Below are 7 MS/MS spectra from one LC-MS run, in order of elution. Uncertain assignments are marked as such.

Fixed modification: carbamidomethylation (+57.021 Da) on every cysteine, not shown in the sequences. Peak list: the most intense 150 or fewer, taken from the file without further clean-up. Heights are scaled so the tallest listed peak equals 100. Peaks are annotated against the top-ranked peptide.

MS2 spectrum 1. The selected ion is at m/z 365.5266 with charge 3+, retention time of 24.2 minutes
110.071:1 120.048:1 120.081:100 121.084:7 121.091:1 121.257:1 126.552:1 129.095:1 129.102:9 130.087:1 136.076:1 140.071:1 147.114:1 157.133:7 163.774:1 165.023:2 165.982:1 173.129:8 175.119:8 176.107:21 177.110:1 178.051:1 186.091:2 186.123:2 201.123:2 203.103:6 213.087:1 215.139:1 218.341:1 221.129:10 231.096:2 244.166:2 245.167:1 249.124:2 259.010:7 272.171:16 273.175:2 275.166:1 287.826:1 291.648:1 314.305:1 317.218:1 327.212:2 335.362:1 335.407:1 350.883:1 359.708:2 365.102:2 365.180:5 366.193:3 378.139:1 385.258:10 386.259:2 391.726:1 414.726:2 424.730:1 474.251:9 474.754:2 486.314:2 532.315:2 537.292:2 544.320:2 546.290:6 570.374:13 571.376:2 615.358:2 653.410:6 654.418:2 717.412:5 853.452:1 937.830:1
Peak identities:
120.081	immonium F
121.084	immonium F+i
175.119	y1
186.123	internal-GK
203.103	internal-TE-CO
213.087	internal-TE-H2O
221.129	a2
231.096	internal-TE
249.124	b2
272.171	y2
273.175	y2+i
385.258	y3
386.259	y3+i
414.726	y7-H2O(2+)
474.251	y8(2+)
474.754	y8(2+)+i
570.374	y5
571.376	y5+i
653.410	y6-CH4SO
654.418	y6-CH4SO+i
717.412	y6
Likeliest peptide: FTEM(ox)GKIPR
Reliability: secure, 99%
Precursor mass error: -1.0 ppm | Order not shown by the fragments: G5-K6

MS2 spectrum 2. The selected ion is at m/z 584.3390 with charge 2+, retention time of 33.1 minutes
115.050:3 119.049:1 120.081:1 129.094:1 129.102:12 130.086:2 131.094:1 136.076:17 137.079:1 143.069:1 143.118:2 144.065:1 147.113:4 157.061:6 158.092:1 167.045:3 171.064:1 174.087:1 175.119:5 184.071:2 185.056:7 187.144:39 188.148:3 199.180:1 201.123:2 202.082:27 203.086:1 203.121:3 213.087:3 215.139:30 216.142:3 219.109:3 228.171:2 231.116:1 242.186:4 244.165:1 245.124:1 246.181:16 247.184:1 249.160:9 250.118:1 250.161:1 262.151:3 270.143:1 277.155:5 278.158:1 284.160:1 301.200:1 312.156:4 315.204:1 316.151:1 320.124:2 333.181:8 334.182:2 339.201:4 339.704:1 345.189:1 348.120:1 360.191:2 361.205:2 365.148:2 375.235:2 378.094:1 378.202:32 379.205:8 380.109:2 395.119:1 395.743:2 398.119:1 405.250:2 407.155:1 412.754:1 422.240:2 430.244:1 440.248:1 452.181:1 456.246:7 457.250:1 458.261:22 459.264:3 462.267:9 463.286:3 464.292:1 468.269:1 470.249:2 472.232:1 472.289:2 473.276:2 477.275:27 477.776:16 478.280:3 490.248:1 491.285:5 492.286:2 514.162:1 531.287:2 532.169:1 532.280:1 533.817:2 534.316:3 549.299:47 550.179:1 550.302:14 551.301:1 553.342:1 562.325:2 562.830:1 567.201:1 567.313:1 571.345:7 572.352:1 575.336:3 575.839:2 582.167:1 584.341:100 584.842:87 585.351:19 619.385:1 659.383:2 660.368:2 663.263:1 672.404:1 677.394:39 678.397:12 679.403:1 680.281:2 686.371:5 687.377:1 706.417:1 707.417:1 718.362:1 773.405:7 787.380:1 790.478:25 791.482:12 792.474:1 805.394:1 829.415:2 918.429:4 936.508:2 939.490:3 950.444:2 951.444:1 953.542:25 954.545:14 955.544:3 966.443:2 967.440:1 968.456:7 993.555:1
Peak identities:
136.076	immonium Y
137.079	immonium Y+i
158.092	y1-NH3
175.119	y1
187.144	a2
188.148	a2+i
201.123	internal-SL
215.139	b2
216.142	b2+i
242.186	internal-LK
245.124	y2-NH3
249.160	internal-LY-CO
250.161	internal-LY-CO+i
262.151	y2
277.155	internal-LY
278.158	internal-LY+i
339.201	y6(2+)
339.704	y6(2+)+i
360.191	b3-H2O
375.235	y3
378.202	b3
379.205	b3+i
395.743	y7(2+)
405.250	internal-YLK
462.267	y4
468.269	y8-H2O(2+)
473.276	b4-H2O
477.275	y8(2+)
477.776	y8(2+)+i
478.280	y8(2+)+2i
491.285	b4
492.286	b4+i
531.287	y5-H2O
533.817	y9(2+)
534.316	y9(2+)+i
549.299	y5
550.302	y5+i
551.301	y5+2i
575.336	prec-H2O(2+)
575.839	prec-H2O(2+)+i
584.341	prec(2+)
584.842	prec(2+)+i
619.385	b5
659.383	y6-H2O
660.368	y6-NH3
677.394	y6
678.397	y6+i
679.403	y6+2i
706.417	b6
707.417	b6+i
790.478	y7
791.482	y7+i
936.508	y8-NH3
953.542	y8
954.545	y8+i
955.544	y8+2i
993.555	b9
Likeliest peptide: TLYLKSSLSR
Reliability: secure, 99%
Precursor mass error: -2.1 ppm | Order not shown by the fragments: none

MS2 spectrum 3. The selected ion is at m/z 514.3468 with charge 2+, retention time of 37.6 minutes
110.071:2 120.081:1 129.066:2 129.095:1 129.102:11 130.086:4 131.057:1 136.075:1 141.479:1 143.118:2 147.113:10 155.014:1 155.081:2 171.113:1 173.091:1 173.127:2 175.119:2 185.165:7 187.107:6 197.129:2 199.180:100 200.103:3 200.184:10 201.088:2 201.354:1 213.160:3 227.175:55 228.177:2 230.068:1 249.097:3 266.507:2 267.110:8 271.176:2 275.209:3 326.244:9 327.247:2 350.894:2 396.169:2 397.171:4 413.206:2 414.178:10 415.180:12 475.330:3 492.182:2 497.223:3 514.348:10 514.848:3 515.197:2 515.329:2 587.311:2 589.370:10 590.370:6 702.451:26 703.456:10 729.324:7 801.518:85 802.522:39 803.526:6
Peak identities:
129.102	y1-H2O
130.086	y1-NH3
147.113	y1
185.165	internal-IV-CO
199.180	a2
200.184	a2+i
213.160	internal-IV
227.175	b2
228.177	b2+i
275.209	y2
326.244	b3
327.247	b3+i
475.330	y4
514.348	prec(2+)
514.848	prec(2+)+i
589.370	y5
590.370	y5+i
702.451	y6
703.456	y6+i
801.518	y7
802.522	y7+i
803.526	y7+2i
Likeliest peptide: LIVLNSLKK
Reliability: uncertain, 50%
Other possibilities: LLVLNSLKK (uncertain, 50%)

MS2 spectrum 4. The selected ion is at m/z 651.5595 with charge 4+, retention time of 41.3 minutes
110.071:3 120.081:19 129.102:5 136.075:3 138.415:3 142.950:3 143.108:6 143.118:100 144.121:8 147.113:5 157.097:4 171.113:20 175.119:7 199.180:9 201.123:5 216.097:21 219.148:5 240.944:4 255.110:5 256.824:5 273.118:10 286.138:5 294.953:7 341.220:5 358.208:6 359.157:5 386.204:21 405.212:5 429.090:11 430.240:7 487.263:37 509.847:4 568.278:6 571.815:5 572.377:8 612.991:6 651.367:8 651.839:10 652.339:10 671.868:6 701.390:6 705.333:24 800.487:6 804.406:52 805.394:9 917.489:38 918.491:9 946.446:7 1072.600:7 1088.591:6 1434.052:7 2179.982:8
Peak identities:
110.071	immonium H
120.081	immonium F
129.102	y1-H2O
136.075	immonium Y
143.118	a2
144.121	a2+i
147.113	y1
171.113	b2
286.138	b3
341.220	internal-QIV
359.157	internal-TEQ
405.212	y4
568.278	y5
705.333	y6
804.406	y7
917.489	y8
918.491	y8+i
2179.982	b20-H2O
Likeliest peptide: GIDSEGHAANFVETEQIVHYNGSK at M+1
Reliability: probable, 90%
Order not shown by the fragments: G1-I2, S4-Q16, N21-S23

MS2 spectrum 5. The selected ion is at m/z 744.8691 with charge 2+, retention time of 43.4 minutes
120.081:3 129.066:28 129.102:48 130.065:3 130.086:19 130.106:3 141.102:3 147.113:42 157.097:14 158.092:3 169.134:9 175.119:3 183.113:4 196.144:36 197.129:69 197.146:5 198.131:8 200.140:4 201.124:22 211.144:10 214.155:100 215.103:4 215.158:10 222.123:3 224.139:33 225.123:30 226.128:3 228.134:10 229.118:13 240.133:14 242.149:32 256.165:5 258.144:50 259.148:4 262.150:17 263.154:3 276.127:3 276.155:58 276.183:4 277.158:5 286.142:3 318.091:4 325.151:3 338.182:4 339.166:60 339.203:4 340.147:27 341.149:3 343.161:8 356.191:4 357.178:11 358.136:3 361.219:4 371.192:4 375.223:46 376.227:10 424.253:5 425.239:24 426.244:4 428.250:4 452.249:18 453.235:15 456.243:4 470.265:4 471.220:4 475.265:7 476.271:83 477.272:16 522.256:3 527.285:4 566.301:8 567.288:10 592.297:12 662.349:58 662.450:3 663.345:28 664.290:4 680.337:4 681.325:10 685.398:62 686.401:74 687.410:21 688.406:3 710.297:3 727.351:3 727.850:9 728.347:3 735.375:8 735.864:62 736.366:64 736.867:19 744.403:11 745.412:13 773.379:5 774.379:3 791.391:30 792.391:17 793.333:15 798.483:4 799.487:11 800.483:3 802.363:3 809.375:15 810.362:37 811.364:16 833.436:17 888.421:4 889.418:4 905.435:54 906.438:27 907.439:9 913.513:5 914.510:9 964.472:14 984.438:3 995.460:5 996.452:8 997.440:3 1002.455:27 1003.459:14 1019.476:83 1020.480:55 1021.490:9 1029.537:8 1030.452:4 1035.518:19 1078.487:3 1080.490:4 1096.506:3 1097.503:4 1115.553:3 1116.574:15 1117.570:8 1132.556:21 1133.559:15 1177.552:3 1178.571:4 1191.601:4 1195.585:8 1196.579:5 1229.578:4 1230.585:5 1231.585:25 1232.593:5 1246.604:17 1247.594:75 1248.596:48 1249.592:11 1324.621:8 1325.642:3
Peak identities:
129.102	y1-H2O
130.086	y1-NH3
130.106	y1-H2O+i
147.113	y1
183.113	internal-TV-H2O
200.140	internal-LN-CO
201.124	internal-TV
214.155	a2
215.158	a2+i
224.139	b2-H2O
225.123	b2-NH3
226.128	b2-NH3+i
228.134	internal-LN
229.118	internal-IN(deam)
242.149	b2
258.144	y2-H2O
259.148	y2-H2O+i
276.155	y2
277.158	y2+i
339.166	b3-H2O
340.147	b3-NH3
341.149	b3-NH3+i
343.161	internal-N(deam)LN
357.178	b3
358.136	internal-NNE
375.223	y3
376.227	y3+i
452.249	b4-H2O
453.235	b4-NH3
456.243	internal-IN(deam)LN
470.265	b4
471.220	internal-LNNE
476.271	y4
477.272	y4+i
662.349	y5
680.337	b6-H2O
681.325	b6-NH3
735.864	prec-H2O(2+)
736.366	prec-H2O(2+)+i
736.867	prec-H2O(2+)+2i
773.379	y6-H2O
774.379	y6-H2O+i
791.391	y6
792.391	y6+i
809.375	b7-H2O
810.362	b7-NH3
811.364	b7-NH3+i
905.435	y7
906.438	y7+i
907.439	y7+2i
995.460	b8-H2O
1002.455	y8-NH3
1003.459	y8-NH3+i
1019.476	y8
1020.480	y8+i
1021.490	y8+2i
1096.506	b9-H2O
1097.503	b9-H2O+i
1132.556	y9
1133.559	y9+i
1229.578	y10-H2O
1230.585	y10-H2O+i
1247.594	y10
1248.596	y10+i
1249.592	y10+2i
1324.621	b11-H2O
Likeliest peptide: QIN(deam)LNNEWTVEK
Reliability: secure, 99%
Precursor mass error: -1.3 ppm | Order not shown by the fragments: Q1-I2

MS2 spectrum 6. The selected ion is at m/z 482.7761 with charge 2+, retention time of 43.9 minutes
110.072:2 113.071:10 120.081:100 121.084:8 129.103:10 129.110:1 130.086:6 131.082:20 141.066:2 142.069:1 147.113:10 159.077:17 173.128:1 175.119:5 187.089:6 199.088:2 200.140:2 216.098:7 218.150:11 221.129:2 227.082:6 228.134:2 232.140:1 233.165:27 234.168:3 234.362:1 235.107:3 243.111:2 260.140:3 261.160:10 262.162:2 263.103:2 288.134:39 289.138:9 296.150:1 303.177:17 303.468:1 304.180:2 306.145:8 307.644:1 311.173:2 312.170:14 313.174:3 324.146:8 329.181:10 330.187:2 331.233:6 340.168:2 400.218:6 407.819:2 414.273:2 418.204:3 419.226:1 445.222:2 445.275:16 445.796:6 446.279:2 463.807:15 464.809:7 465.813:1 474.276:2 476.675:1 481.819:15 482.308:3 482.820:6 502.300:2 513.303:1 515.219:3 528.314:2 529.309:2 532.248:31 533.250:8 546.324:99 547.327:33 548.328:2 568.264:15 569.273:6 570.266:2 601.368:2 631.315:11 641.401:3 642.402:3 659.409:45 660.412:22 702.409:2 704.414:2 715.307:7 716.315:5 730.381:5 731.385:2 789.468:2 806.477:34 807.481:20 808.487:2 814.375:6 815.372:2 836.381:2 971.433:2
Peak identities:
120.081	immonium F
121.084	immonium F+i
129.103	y1-H2O
130.086	y1-NH3
131.082	a2
141.066	b2-H2O
147.113	y1
159.077	b2
200.140	y2-H2O
216.098	internal-TN
218.150	y2
228.134	internal-NL
233.165	internal-FL-CO
234.168	internal-FL-CO+i
261.160	internal-FL
262.162	internal-FL+i
288.134	b3-H2O
289.138	b3-H2O+i
306.145	b3
311.173	internal-LTN-H2O
329.181	internal-LTN
330.187	internal-LTN+i
331.233	y3
400.218	internal-TNLA
419.226	b4
445.275	y4
446.279	y4+i
528.314	y5-H2O
546.324	y5
547.327	y5+i
548.328	y5+2i
641.401	y6-H2O
659.409	y6
660.412	y6+i
730.381	b7-NH3
731.385	b7-NH3+i
806.477	y7
807.481	y7+i
808.487	y7+2i
Likeliest peptide: GTFLTNLAK
Reliability: secure, 99%
Precursor mass error: -1.3 ppm | Order not shown by the fragments: G1-T2

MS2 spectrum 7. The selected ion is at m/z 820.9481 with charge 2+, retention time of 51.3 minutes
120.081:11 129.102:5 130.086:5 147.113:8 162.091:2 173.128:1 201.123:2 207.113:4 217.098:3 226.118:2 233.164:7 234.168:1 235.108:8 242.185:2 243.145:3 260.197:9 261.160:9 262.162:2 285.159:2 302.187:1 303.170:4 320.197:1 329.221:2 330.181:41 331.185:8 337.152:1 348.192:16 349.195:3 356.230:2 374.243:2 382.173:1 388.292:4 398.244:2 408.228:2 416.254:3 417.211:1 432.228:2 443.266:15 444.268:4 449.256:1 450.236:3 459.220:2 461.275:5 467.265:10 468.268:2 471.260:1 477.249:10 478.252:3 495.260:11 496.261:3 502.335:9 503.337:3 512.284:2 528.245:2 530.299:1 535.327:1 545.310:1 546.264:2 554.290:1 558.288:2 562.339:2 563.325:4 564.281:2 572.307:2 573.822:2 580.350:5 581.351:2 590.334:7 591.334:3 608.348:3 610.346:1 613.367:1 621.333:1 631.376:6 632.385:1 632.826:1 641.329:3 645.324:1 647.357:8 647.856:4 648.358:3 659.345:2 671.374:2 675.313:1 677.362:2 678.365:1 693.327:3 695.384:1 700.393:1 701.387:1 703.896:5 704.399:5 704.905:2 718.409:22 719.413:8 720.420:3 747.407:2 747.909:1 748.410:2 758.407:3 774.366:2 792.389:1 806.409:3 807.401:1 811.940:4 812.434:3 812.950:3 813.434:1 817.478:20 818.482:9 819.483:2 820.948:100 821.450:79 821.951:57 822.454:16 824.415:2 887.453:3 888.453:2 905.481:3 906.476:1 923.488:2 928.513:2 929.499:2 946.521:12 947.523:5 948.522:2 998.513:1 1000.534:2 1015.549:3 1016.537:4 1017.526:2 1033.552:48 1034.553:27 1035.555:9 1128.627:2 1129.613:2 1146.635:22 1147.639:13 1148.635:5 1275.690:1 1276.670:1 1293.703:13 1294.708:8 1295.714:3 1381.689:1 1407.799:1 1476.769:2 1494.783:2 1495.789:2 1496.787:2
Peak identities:
120.081	immonium F
129.102	y1-H2O
130.086	y1-NH3
147.113	y1
173.128	internal-SI-CO
201.123	internal-SI
207.113	a2
217.098	b2-H2O
233.164	internal-IF-CO
234.168	internal-IF-CO+i
235.108	b2
242.185	y2-H2O
243.145	internal-NK
260.197	y2
261.160	internal-IF
262.162	internal-IF+i
320.197	a3
330.181	b3-H2O
331.185	b3-H2O+i
348.192	b3
349.195	b3+i
356.230	internal-NKL
374.243	internal-IFL
388.292	y3
459.220	internal-SENK
461.275	internal-SIFL
467.265	a4
468.268	a4+i
477.249	b4-H2O
478.252	b4-H2O+i
495.260	b4
496.261	b4+i
502.335	y4
503.337	y4+i
573.822	y10(2+)
580.350	a5
581.351	a5+i
590.334	b5-H2O
591.334	b5-H2O+i
608.348	b5
613.367	y5-H2O
631.376	y5
632.385	y5+i
647.357	y11(2+)
647.856	y11(2+)+i
648.358	y11(2+)+2i
677.362	b6-H2O
678.365	b6-H2O+i
700.393	y6-H2O
701.387	y6-NH3
703.896	y12(2+)
704.399	y12(2+)+i
704.905	y12(2+)+2i
718.409	y6
719.413	y6+i
720.420	y6+2i
747.407	y13(2+)
747.909	y13(2+)+i
806.409	b7-H2O
811.940	prec-H2O(2+)
817.478	y7
818.482	y7+i
819.483	y7+2i
820.948	prec(2+)
821.450	prec(2+)+i
821.951	prec(2+)+2i
822.454	prec(2+)+3i
824.415	b7
905.481	b8-H2O
906.476	b8-H2O+i
923.488	b8
928.513	y8-H2O
929.499	y8-NH3
946.521	y8
947.523	y8+i
948.522	y8+2i
1015.549	y9-H2O
1033.552	y9
1034.553	y9+i
1035.555	y9+2i
1128.627	y10-H2O
1129.613	y10-NH3
1146.635	y10
1147.639	y10+i
1148.635	y10+2i
1275.690	y11-H2O
1276.670	y11-NH3
1293.703	y11
1294.708	y11+i
1295.714	y11+2i
1381.689	b12
1476.769	b13-H2O
1494.783	b13
1495.789	b13+i
1496.787	b13+2i
Likeliest peptide: FSIFLSEVSENKLK
Reliability: secure, 99%
Precursor mass error: -0.3 ppm | Order not shown by the fragments: none

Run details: The sample comes from Homo sapiens. Proteins were cut into peptides with trypsin. Fragmentation was done with HCD.